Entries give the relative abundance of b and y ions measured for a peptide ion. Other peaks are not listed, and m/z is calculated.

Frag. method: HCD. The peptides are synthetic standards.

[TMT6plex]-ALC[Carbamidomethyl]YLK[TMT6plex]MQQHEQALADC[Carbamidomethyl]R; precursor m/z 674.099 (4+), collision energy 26
mz:335.150 | h:100 | label:y2
mz:797.946 | h:64 | label:b9²⁺
mz:604.367 | h:48 | label:b6²⁺
mz:733.917 | h:39 | label:b8²⁺
mz:621.000 | h:36 | label:b11³⁺
mz:663.687 | h:31 | label:b12³⁺
mz:833.393 | h:30 | label:y7
mz:669.888 | h:29 | label:b7²⁺
mz:705.335 | h:27 | label:y6
mz:962.436 | h:27 | label:y8
mz:687.366 | h:24 | label:b13³⁺
mz:787.082 | h:19 | label:b16³⁺
mz:634.298 | h:18 | label:y5
mz:577.986 | h:15 | label:b10³⁺
mz:521.214 | h:14 | label:y4
mz:737.385 | h:13 | label:b4
mz:175.119 | h:12 | label:y1
mz:574.322 | h:11 | label:b3
mz:866.476 | h:10 | label:b10²⁺
mz:550.251 | h:8 | label:y9²⁺
mz:930.997 | h:8 | label:b11²⁺
mz:1099.495 | h:8 | label:y9
mz:301.207 | h:6 | label:b1
mz:414.291 | h:6 | label:b2
mz:450.177 | h:6 | label:y3
mz:725.060 | h:5 | label:b14³⁺
mz:850.469 | h:4 | label:b5
mz:840.425 | h:3 | label:b17³⁺
mz:707.357 | h:2 | label:y15³⁺
mz:748.739 | h:2 | label:b15³⁺
mz:995.026 | h:2 | label:b12²⁺
mz:1030.545 | h:2 | label:b13²⁺
mz:1227.553 | h:2 | label:y10

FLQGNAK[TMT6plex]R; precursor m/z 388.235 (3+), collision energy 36
mz:451.772 | h:100 | label:y6²⁺
mz:508.314 | h:53 | label:y7²⁺
mz:387.743 | h:47 | label:y5²⁺
mz:175.119 | h:30 | label:y1
mz:774.478 | h:5 | label:y5
mz:302.211 | h:4 | label:y3²⁺
mz:359.232 | h:4 | label:y4²⁺
mz:261.160 | h:3 | label:b2
mz:266.692 | h:2 | label:y2²⁺

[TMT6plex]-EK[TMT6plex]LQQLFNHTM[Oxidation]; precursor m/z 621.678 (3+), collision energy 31
mz:730.437 | h:100 | label:b8²⁺
mz:267.101 | h:49 | label:y2
mz:599.882 | h:46 | label:b6²⁺
mz:673.416 | h:39 | label:b7²⁺
mz:543.340 | h:32 | label:b5²⁺
mz:798.967 | h:17 | label:b9²⁺
mz:404.160 | h:14 | label:y3
mz:479.310 | h:14 | label:b4²⁺
mz:166.053 | h:13 | label:y1
mz:415.281 | h:8 | label:b3²⁺
mz:518.203 | h:5 | label:y4
mz:358.739 | h:4 | label:b2²⁺
mz:359.213 | h:3 | label:b1
mz:665.271 | h:2 | label:y5
mz:752.911 | h:2 | label:y10²⁺
mz:849.491 | h:2 | label:b10²⁺

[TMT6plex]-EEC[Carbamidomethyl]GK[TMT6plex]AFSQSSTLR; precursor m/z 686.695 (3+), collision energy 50
mz:175.119 | h:100 | label:y1
mz:359.213 | h:46 | label:b1
mz:531.786 | h:38 | label:b5²⁺
mz:488.255 | h:28 | label:b2
mz:567.305 | h:27 | label:b6²⁺
mz:705.307 | h:17 | label:b4
mz:648.286 | h:15 | label:b3
mz:288.203 | h:14 | label:y2
mz:778.405 | h:13 | label:y7
mz:563.315 | h:10 | label:y5
mz:640.839 | h:10 | label:b7²⁺
mz:996.511 | h:10 | label:y9
mz:476.283 | h:9 | label:y4
mz:389.251 | h:7 | label:y3
mz:925.474 | h:7 | label:y8
mz:684.355 | h:6 | label:b8²⁺
mz:748.384 | h:6 | label:b9²⁺
mz:691.373 | h:5 | label:y6
mz:850.435 | h:1 | label:y13²⁺

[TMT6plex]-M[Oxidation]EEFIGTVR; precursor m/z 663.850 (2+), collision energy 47
mz:175.119 | h:100 | label:y1
mz:692.409 | h:22 | label:y6
mz:274.187 | h:20 | label:y2
mz:432.257 | h:16 | label:y4
mz:821.452 | h:13 | label:y7
mz:950.494 | h:12 | label:y8
mz:635.291 | h:9 | label:b3
mz:545.341 | h:7 | label:y5
mz:375.235 | h:5 | label:y3
mz:782.359 | h:4 | label:b4
mz:377.206 | h:3 | label:b1
mz:506.248 | h:3 | label:b2

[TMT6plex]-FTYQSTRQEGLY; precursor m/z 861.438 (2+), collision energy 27
mz:770.901 | h:100 | label:b11²⁺
mz:685.849 | h:81 | label:b9²⁺
mz:1345.638 | h:53 | label:y11
mz:377.239 | h:33 | label:b1
mz:714.359 | h:29 | label:b10²⁺
mz:1244.591 | h:23 | label:y10
mz:769.408 | h:22 | label:b4
mz:953.469 | h:20 | label:y8
mz:1081.527 | h:19 | label:y9
mz:478.286 | h:17 | label:b2
mz:557.298 | h:17 | label:b7²⁺
mz:641.350 | h:15 | label:b3
mz:856.440 | h:12 | label:b5
mz:957.488 | h:12 | label:b6
mz:866.437 | h:9 | label:y7
mz:1113.589 | h:8 | label:b7
mz:621.327 | h:6 | label:b8²⁺
mz:182.081 | h:5 | label:y1
mz:765.389 | h:5 | label:y6
mz:295.165 | h:4 | label:y2
mz:609.288 | h:4 | label:y5
mz:1427.712 | h:3 | label:b10

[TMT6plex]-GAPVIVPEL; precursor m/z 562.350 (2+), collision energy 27
mz:766.502 | h:100 | label:b6
mz:358.197 | h:91 | label:y3
mz:667.434 | h:41 | label:b5
mz:554.350 | h:9 | label:b4
mz:457.266 | h:4 | label:y4
mz:261.145 | h:3 | label:y2
mz:132.102 | h:2 | label:y1

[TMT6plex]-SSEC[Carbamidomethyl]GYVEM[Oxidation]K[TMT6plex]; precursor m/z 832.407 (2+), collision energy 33
mz:533.277 | h:100 | label:b3
mz:317.202 | h:89 | label:b1
mz:376.276 | h:87 | label:y1
mz:913.392 | h:68 | label:b6
mz:1141.503 | h:59 | label:b8
mz:523.311 | h:53 | label:y2
mz:1012.461 | h:52 | label:b7
mz:693.307 | h:49 | label:b4
mz:404.234 | h:46 | label:b2
mz:652.354 | h:41 | label:y3
mz:750.329 | h:37 | label:b5
mz:971.507 | h:18 | label:y6
mz:1131.538 | h:12 | label:y7
mz:1347.612 | h:10 | label:y9
mz:1288.539 | h:5 | label:b9
mz:1260.580 | h:3 | label:y8

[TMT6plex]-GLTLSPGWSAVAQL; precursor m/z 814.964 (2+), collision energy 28
mz:701.440 | h:100 | label:b5
mz:1298.731 | h:51 | label:b11
mz:1369.768 | h:42 | label:b12
mz:1199.662 | h:37 | label:b10
mz:260.160 | h:35 | label:y2
mz:331.198 | h:29 | label:y3
mz:614.407 | h:29 | label:b4
mz:1041.593 | h:28 | label:b8
mz:855.514 | h:22 | label:b7
mz:1128.625 | h:21 | label:b9
mz:928.489 | h:15 | label:y9
mz:798.492 | h:13 | label:b6
mz:400.276 | h:7 | label:b2

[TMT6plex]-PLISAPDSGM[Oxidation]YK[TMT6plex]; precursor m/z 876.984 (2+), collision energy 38
mz:440.307 | h:100 | label:b2
mz:553.391 | h:62 | label:b3
mz:640.423 | h:49 | label:b4
mz:711.460 | h:35 | label:b5
mz:376.276 | h:33 | label:y1
mz:539.339 | h:22 | label:y2
mz:923.540 | h:14 | label:b7
mz:327.223 | h:5 | label:b1
mz:830.428 | h:4 | label:y5
mz:1042.508 | h:4 | label:y7
mz:1067.593 | h:3 | label:b9
mz:1010.572 | h:2 | label:b8
mz:1200.577 | h:1 | label:y9
mz:1313.661 | h:1 | label:y10

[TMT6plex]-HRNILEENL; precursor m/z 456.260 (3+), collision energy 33
mz:496.796 | h:100 | label:b6²⁺
mz:561.317 | h:91 | label:b7²⁺
mz:618.338 | h:85 | label:b8²⁺
mz:432.274 | h:63 | label:b5²⁺
mz:375.732 | h:34 | label:b4²⁺
mz:132.102 | h:19 | label:y1
mz:319.190 | h:11 | label:b3²⁺
mz:246.145 | h:3 | label:y2
mz:262.169 | h:2 | label:b2²⁺
mz:184.118 | h:1 | label:b1²⁺
mz:750.457 | h:1 | label:b4
mz:992.584 | h:1 | label:b6
mz:1121.626 | h:1 | label:b7

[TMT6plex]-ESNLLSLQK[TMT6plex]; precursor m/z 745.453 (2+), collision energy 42
mz:560.288 | h:100 | label:b3
mz:376.276 | h:72 | label:y1
mz:673.372 | h:70 | label:b4
mz:359.213 | h:69 | label:b1
mz:504.334 | h:43 | label:y2
mz:786.456 | h:41 | label:b5
mz:704.450 | h:38 | label:y4
mz:446.245 | h:33 | label:b2
mz:873.488 | h:30 | label:b6
mz:617.418 | h:23 | label:y3
mz:817.534 | h:15 | label:y5
mz:986.572 | h:7 | label:b7
mz:1114.631 | h:6 | label:b8
mz:1131.693 | h:5 | label:y8
mz:930.619 | h:4 | label:y6
mz:1044.661 | h:2 | label:y7

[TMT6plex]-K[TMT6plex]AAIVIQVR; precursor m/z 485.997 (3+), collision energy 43
mz:421.797 | h:100 | label:b4²⁺
mz:471.331 | h:93 | label:b5²⁺
mz:365.255 | h:78 | label:b3²⁺
mz:175.119 | h:68 | label:y1
mz:329.736 | h:26 | label:b2²⁺
mz:294.218 | h:17 | label:b1²⁺
mz:527.873 | h:17 | label:b6²⁺
mz:614.398 | h:17 | label:y5
mz:869.557 | h:15 | label:y8
mz:515.330 | h:14 | label:y4
mz:727.482 | h:10 | label:y6
mz:798.520 | h:10 | label:y7
mz:274.187 | h:8 | label:y2
mz:402.246 | h:7 | label:y3
mz:842.586 | h:7 | label:b4
mz:729.502 | h:6 | label:b3
mz:591.902 | h:5 | label:b7²⁺
mz:941.655 | h:5 | label:b5
mz:658.465 | h:4 | label:b2
mz:587.428 | h:3 | label:b1
mz:1054.739 | h:2 | label:b6
mz:258.169 | h:1 | label:y4²⁺

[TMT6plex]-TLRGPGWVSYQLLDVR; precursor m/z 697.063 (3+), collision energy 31
mz:908.501 | h:100 | label:b14²⁺
mz:274.187 | h:92 | label:y2
mz:737.904 | h:14 | label:b11²⁺
mz:794.446 | h:12 | label:b12²⁺
mz:175.119 | h:8 | label:y1
mz:850.988 | h:6 | label:b13²⁺
mz:993.536 | h:6 | label:y8
mz:548.827 | h:4 | label:b8²⁺
mz:592.343 | h:4 | label:b9²⁺
mz:673.875 | h:3 | label:b10²⁺
mz:958.036 | h:3 | label:b15²⁺
mz:300.705 | h:2 | label:b3²⁺
mz:499.293 | h:2 | label:b7²⁺
mz:615.382 | h:2 | label:y5
mz:743.441 | h:2 | label:y6
mz:906.504 | h:2 | label:y7
mz:1092.605 | h:2 | label:y9
mz:389.214 | h:1 | label:y3
mz:502.298 | h:1 | label:y4
mz:1096.646 | h:1 | label:b8